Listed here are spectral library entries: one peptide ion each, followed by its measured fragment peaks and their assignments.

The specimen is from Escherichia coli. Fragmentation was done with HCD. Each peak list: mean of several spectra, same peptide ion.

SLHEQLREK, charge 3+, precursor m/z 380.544
84.045 5 imm(E-H2O)
84.081 34 imm(K-NH3)
86.097 32 imm(L/I)
87.056 8
97.267 4
101.071 3 imm(Q)
102.055 4 imm(E)
110.072 72 imm(H)
112.087 3 imm(R-NH3)
115.087 4
120.081 5
128.107 8
129.102 24 y1-H2O
130.086 11 y1-NH3
138.066 4
147.113 11 y1
166.061 3
173.128 100 a2
175.119 10
187.144 9
201.123 8 b2
239.114 5 HE-CO internal
249.098 6 HE-H2O internal
251.150 7 LH internal
267.109 14 HE internal
313.839 17 y7+++
320.172 5 b3-H2O
332.678 3
338.182 4 b3
351.532 5 y8+++
377.156 3
392.719 9 y6-H2O++
401.725 4 y6++
406.207 21
415.229 3 y3-NH3
432.257 4 y3
461.250 4 y7-H2O++
461.743 5 y7-NH3++
470.254 50 y7++
545.336 4 y4
586.248 4
660.430 4
673.399 11 y5
674.343 4
785.417 3 y6-NH3
802.440 15 y6
828.350 4
Estimated probability: 0.99